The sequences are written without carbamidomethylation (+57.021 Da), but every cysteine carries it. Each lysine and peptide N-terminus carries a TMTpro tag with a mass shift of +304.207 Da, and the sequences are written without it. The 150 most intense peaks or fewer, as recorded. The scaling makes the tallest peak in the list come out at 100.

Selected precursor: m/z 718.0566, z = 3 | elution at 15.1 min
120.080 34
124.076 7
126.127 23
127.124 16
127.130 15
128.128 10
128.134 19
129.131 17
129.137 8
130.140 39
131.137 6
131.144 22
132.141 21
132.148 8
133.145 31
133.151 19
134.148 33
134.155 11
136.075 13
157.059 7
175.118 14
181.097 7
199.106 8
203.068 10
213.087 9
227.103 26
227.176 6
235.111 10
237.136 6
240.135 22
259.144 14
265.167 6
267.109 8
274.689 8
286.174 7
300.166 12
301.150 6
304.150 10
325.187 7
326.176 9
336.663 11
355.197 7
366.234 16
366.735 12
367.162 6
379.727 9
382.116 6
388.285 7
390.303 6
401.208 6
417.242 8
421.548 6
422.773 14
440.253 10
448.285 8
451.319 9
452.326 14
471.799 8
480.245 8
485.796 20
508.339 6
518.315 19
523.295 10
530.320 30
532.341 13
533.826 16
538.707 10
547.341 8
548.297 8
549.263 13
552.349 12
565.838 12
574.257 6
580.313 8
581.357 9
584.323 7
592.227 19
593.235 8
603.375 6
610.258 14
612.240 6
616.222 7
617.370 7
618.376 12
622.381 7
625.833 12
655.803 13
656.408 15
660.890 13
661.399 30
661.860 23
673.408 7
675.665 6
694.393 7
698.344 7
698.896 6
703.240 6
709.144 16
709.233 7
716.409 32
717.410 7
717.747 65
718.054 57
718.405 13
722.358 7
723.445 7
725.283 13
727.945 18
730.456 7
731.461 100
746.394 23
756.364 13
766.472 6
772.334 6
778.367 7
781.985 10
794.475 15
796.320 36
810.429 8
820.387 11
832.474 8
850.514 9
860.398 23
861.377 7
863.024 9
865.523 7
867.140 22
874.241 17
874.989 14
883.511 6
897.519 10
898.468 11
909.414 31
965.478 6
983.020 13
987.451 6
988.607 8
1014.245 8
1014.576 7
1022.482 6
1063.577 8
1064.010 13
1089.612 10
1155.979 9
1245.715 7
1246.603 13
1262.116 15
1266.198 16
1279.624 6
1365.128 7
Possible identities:
1. LEAIISGAALLADSSCTR, probability 99%
Modified residues: only the fixed ones | Calculated mass: 2151.1530 Da | Explained intensity: 31% | Neutral mass: 2151.148 Da
Matched peaks: 175.118 (y1) | 610.258 (y5) | 725.283 (y6) | 796.320 (y7) | 909.414 (y8) | 1022.482 (y9) | 547.341 (b2) | 618.376 (b3) | 731.461 (b4) | 988.607 (b7) | 259.144 (y2-NH3) | 390.303 (a1) | 718.054 (precursor+++) | 126.127 (reporter) | 127.124 (reporter) | 127.130 (reporter) | 128.128 (reporter) | 128.134 (reporter) | 129.131 (reporter) | 129.137 (reporter) | 130.140 (reporter) | 131.137 (reporter) | 131.144 (reporter) | 132.141 (reporter) | 132.148 (reporter) | 133.145 (reporter) | 133.151 (reporter) | 134.148 (reporter) | 134.155 (reporter)

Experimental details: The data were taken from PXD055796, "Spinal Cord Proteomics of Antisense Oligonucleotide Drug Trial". The sample is from Homo sapiens. Conditions of this sample: run type: fraction series; material: spinal cord tissue; extract: high-pH reversed-phase peptide fraction; fraction: 28. Digest: trypsin. Acquisition: HCD on Orbitrap Astral.